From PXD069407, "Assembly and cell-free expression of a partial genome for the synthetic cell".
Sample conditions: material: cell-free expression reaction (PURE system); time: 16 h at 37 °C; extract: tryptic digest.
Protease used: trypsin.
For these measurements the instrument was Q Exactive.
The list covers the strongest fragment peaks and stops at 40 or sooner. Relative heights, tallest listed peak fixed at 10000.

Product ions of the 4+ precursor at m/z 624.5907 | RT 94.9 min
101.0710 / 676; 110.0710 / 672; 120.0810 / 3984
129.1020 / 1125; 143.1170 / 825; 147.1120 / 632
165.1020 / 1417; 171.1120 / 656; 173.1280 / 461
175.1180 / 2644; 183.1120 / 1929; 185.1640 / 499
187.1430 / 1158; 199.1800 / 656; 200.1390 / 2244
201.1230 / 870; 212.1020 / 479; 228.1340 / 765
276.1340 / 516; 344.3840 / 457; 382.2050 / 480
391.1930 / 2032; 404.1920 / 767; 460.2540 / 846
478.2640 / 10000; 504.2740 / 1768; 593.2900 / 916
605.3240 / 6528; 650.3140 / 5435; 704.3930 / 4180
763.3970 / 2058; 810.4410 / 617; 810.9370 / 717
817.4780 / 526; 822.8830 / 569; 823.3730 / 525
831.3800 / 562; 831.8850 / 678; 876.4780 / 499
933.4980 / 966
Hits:
- FQQAGHKPVALVGGATGLIGDPSFK	fairly high
Molecular formula: C114H179N31O32; Intensity explained: 51%; Cleavages seen: 9 of 24; From protein: Tyrosine--tRNA ligase (tyrS, P0AGK0); Location: 61-85; Residues whose order the peaks leave open: F1-Q2, A4-T16, P22-F24
Annotation:
101.0710 / 676 [Imm-Q]; 110.0710 / 672 [Imm-H]; 120.0810 / 3984 [Imm-F]
129.1020 / 1125 [y1-H2O]; 143.1170 / 825 [internal VA-CO]; 147.1120 / 632 [y1]
165.1020 / 1417 [unknown]; 171.1120 / 656 [internal VA]; 173.1280 / 461 [unknown]
175.1180 / 2644 [unknown]; 183.1120 / 1929 [unknown]; 185.1640 / 499 [unknown]
187.1430 / 1158 [unknown]; 199.1800 / 656 [unknown]; 200.1390 / 2244 [unknown]
201.1230 / 870 [unknown]; 212.1020 / 479 [unknown]; 228.1340 / 765 [unknown]
276.1340 / 516 [b2]; 344.3840 / 457 [unknown]; 382.2050 / 480 [y7++]
391.1930 / 2032 [unknown]; 404.1920 / 767 [b3]; 460.2540 / 846 [y4-H2O]
478.2640 / 10000 [y4]; 504.2740 / 1768 [unknown]; 593.2900 / 916 [y5]
605.3240 / 6528 [unknown]; 650.3140 / 5435 [y6]; 704.3930 / 4180 [unknown]
763.3970 / 2058 [y7]; 810.4410 / 617 [b17++]; 810.9370 / 717 [b17++ 13C]
817.4780 / 526 [unknown]; 822.8830 / 569 [unknown]; 823.3730 / 525 [unknown]
831.3800 / 562 [unknown]; 831.8850 / 678 [unknown]; 876.4780 / 499 [y8]
933.4980 / 966 [y9]
Another precursor seems to contribute: QVSDGVAHIHASFNNTIVTITDR/4 at m/z 624.57, with y1 175.1180, b2 228.1340, y3 391.1930, y4 504.2740, y5 605.3240, y6 704.3930, y7 817.4780